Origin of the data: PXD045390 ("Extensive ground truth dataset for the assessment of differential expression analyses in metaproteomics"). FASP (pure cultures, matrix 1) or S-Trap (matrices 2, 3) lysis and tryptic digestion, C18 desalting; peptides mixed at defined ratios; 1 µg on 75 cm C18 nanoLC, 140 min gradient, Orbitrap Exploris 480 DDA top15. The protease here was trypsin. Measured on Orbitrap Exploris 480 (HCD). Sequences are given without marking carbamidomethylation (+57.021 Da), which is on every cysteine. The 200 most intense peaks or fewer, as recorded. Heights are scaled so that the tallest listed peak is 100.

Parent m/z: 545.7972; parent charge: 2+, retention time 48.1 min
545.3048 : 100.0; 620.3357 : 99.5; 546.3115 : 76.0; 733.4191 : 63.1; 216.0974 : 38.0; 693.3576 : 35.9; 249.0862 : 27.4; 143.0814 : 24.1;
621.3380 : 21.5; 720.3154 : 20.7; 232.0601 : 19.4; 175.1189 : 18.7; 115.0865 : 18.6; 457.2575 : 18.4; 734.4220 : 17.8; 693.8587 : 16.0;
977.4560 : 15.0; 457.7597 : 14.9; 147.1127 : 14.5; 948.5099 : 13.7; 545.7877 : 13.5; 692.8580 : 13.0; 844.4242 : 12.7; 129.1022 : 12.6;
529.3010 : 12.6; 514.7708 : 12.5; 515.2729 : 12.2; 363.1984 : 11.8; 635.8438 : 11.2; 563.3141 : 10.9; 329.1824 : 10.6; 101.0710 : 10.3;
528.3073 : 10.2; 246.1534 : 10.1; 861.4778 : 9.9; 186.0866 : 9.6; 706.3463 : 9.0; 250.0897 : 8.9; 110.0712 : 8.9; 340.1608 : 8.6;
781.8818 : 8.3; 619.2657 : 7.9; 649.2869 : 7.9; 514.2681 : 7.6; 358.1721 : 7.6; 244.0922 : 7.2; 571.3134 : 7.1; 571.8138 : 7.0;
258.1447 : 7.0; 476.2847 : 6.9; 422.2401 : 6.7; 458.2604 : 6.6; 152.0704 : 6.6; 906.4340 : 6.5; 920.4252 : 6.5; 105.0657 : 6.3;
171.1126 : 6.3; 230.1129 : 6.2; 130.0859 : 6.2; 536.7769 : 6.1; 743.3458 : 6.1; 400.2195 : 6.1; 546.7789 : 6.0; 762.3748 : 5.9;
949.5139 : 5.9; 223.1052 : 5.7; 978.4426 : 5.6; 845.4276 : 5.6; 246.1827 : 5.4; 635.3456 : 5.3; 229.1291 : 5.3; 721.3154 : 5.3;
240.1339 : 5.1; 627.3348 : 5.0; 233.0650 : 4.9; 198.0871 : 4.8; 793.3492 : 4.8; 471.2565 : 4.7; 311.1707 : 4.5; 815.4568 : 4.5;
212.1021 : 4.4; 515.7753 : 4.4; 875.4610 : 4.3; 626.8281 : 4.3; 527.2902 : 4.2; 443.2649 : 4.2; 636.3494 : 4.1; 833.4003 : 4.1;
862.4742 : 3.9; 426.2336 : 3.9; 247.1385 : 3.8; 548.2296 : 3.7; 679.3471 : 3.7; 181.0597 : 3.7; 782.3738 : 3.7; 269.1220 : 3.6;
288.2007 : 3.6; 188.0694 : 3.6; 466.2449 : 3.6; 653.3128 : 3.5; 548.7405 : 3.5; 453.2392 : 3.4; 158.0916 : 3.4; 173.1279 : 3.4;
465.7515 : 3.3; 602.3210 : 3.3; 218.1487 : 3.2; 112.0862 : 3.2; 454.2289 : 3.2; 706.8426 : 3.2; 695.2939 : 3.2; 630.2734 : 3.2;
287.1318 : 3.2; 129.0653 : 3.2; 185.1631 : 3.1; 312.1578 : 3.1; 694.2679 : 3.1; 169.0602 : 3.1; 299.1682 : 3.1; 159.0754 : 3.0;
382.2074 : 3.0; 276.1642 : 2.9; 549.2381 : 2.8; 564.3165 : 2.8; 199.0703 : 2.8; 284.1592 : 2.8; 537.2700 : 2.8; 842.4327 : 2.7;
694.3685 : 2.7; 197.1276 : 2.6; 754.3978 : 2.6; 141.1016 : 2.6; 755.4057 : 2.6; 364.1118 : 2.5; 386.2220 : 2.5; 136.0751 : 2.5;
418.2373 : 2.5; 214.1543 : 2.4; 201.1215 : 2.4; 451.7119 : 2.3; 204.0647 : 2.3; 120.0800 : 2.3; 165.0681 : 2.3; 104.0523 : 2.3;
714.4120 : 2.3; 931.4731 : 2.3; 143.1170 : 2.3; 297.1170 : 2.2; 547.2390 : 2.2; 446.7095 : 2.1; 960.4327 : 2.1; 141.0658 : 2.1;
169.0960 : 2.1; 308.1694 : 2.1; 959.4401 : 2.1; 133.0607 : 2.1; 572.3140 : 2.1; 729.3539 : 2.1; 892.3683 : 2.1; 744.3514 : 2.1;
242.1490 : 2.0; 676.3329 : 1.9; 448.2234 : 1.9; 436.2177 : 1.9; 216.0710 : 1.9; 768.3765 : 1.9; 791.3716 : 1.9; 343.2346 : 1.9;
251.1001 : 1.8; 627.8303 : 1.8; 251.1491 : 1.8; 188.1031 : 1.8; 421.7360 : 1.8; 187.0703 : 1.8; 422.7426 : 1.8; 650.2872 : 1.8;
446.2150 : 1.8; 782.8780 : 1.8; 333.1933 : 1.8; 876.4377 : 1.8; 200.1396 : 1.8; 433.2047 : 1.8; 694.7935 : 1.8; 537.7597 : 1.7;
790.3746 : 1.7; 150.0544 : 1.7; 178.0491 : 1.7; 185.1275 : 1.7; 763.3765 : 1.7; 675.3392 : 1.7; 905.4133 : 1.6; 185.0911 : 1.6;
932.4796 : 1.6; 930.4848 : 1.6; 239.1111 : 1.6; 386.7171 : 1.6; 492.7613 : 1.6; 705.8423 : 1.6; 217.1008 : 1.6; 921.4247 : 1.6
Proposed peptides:
#1 AASQLGSISTR (confidence 0.99)
Calculated mass: 1089.5778 Da
Mass error: +1.8 ppm
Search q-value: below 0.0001
Neutral mass: 1089.580 Da
Peaks accounted for: imm. Q 101.0710 | imm. R-NH3 112.0862 | a2 115.0865 | b2 143.0814 | y1-NH3 158.0916 | y1 175.1189 | b3-H2O 212.1021 | b3 230.1129 | int(LGS-H2O) 240.1339 | int(LGS) 258.1447 | y2 276.1642 | int(SQL-H2O) 311.1707 | int(SQL) 329.1824 | b4-H2O 340.1608 | b4 358.1721 | y3 363.1984 | int(ASQL) 400.2195 | y8-H2O++ 422.2401 | y8-H2O++ isotope 422.7426 | b5-NH3 454.2289 | y9-H2O++ 465.7515 | y9-NH3++ 466.2449 | b5 471.2565 | y4 476.2847 | y5 563.3141 | y5 isotope 564.3165 | y6-H2O 602.3210 | y6 620.3357 | y6 isotope 621.3380 | y7 733.4191 | y7 isotope 734.4220 | y8 861.4778 | y8 isotope 862.4742 | y9 948.5099 | y9 isotope 949.5139